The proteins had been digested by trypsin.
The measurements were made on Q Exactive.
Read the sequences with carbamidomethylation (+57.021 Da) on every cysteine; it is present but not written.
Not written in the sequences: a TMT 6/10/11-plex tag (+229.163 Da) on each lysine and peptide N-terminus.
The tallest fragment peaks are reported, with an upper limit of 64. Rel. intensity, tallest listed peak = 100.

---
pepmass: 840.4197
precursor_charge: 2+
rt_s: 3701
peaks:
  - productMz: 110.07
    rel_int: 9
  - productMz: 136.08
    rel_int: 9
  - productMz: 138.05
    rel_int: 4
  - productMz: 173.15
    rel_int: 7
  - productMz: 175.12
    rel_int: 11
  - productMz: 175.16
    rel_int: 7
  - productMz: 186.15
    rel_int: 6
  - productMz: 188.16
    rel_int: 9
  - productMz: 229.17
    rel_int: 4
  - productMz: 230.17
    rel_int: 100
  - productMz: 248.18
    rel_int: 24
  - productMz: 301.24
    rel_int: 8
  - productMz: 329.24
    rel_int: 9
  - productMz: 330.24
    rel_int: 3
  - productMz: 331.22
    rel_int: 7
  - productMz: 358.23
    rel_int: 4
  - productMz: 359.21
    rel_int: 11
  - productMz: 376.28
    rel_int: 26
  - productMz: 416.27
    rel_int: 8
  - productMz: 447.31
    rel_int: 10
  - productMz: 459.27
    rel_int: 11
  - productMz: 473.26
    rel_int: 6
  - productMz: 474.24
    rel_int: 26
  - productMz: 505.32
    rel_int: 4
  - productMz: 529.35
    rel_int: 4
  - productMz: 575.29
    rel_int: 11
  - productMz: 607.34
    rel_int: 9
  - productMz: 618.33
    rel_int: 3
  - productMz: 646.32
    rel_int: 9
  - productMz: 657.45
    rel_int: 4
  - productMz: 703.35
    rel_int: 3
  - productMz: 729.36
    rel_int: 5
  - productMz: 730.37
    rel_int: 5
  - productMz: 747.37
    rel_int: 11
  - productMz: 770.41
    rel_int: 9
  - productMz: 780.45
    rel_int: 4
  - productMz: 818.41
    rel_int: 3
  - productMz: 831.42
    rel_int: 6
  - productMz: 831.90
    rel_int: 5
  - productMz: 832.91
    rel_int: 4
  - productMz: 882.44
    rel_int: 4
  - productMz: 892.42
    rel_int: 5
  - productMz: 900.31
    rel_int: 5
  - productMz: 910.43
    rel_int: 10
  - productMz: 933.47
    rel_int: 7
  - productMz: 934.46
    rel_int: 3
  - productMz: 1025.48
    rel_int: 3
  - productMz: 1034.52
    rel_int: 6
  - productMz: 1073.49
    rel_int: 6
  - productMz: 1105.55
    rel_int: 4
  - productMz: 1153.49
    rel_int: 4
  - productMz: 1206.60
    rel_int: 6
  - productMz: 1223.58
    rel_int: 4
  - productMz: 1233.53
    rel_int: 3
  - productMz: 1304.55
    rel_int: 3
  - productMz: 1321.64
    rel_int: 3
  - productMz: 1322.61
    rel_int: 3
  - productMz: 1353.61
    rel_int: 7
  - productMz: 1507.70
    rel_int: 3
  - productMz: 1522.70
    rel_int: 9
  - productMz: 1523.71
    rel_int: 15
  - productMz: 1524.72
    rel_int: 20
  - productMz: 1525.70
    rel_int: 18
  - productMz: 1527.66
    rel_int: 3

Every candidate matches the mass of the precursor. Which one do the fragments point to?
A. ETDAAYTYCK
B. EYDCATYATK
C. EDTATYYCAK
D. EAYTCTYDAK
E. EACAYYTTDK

Final answer: C, EDTATYYCAK. Series b and y, matched ions: 8 for A, 4 for B, 18 for C, 6 for D and 4 for E.

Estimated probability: 99%
Peak identities:
376.28	y1+
447.31	y2+
607.34	y3+
770.41	y4+
933.47	y5+
1034.52	y6+
1105.55	y7+
1206.60	y8+
1321.64	y9+
359.21	b1+
474.24	b2+
575.29	b3+
646.32	b4+
747.37	b5+
910.43	b6+
1073.49	b7+
1233.53	b8+
1304.55	b9+
729.36	b5-H2O+
892.42	b6-H2O+
331.22	a1+
618.33	a4+
882.44	a6+
831.42	prec-H2O++
136.08	imm. Y
230.17	whole tag